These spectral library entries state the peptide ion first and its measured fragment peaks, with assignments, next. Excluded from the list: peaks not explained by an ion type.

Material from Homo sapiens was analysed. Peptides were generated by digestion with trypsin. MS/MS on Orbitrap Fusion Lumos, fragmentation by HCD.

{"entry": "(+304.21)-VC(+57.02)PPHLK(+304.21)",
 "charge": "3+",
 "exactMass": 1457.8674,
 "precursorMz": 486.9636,
 "mz": [110.071, 207.124, 235.119, 305.214, 351.235, 376.288, 399.761, 404.283, 445.256, 448.243, 448.288, 451.320, 519.791, 528.303, 536.319, 564.313, 564.404, 701.463, 798.516, 895.476, 895.567, 1055.595],
 "i": [104, 75, 56, 137, 110, 97, 137, 514, 45, 210, 238, 535, 72, 69, 72, 999, 584, 284, 245, 70, 129, 52],
 "ion": ["imm H", "internal PH-CO", "internal PH", "whole tag", "y3++", "a1", "y4++", "b1", "internal PPHL", "b5++", "y5++", "y1", "y6-NH3++", "y6++", "a2", "b2", "y2", "y3", "y4", "b5", "y5", "y6"]}
Estimated confidence: 0.99

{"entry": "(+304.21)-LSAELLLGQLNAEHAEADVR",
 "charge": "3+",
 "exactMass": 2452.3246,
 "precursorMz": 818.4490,
 "mz": [110.071, 175.119, 257.161, 274.187, 299.171, 418.299, 460.252, 505.331, 576.369, 589.294, 660.332, 705.411, 797.391, 926.433, 931.579, 997.471, 1044.663, 1101.685, 1111.513, 1224.595, 1409.676],
 "i": [72, 119, 35, 999, 70, 117, 53, 51, 93, 43, 88, 454, 120, 70, 264, 59, 60, 43, 86, 30, 41],
 "ion": ["imm H", "y1", "y2-NH3", "y2", "internal LGQ", "b1", "y4", "b2", "b3", "y5", "y6", "b4", "y7", "y8", "b6", "y9", "b7", "b8", "y10", "y11", "y13"]}
Estimated confidence: 0.99

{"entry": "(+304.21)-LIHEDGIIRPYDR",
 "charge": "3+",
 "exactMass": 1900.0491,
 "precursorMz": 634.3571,
 "mz": [110.071, 175.119, 334.725, 382.136, 390.304, 399.246, 418.299, 456.759, 485.270, 495.280, 531.383, 532.251, 550.262, 552.793, 628.353, 628.685, 629.016, 668.442, 676.404, 677.331, 685.844, 686.345, 689.337, 742.386, 742.888, 797.484, 802.420, 863.971, 864.474, 912.510, 971.540, 972.533, 989.551, 1087.553, 1216.595, 1353.656],
 "i": [180, 999, 127, 67, 75, 84, 226, 84, 180, 991, 334, 54, 243, 155, 62, 137, 243, 61, 42, 58, 79, 122, 61, 95, 131, 63, 112, 307, 503, 283, 122, 141, 140, 106, 89, 86],
 "ion": ["imm H", "y1", "b3++", "internal HED", "a1", "b4++", "b1", "b5++", "b6++", "y8++", "b2", "y4-H2O", "y4", "y9++", "parent-H2O+++", "parent-NH3+++", "parent-NH3+++ iso1", "b3", "b9++", "y11-NH3++", "y11++", "y11++ iso1", "y5-NH3", "y12++", "y12++ iso1", "b4", "y6-NH3", "b12++", "b12++ iso1", "b5", "y8-H2O", "y8-NH3", "y8", "y9-NH3", "y10-NH3", "y11-NH3"]}
Estimated confidence: 0.99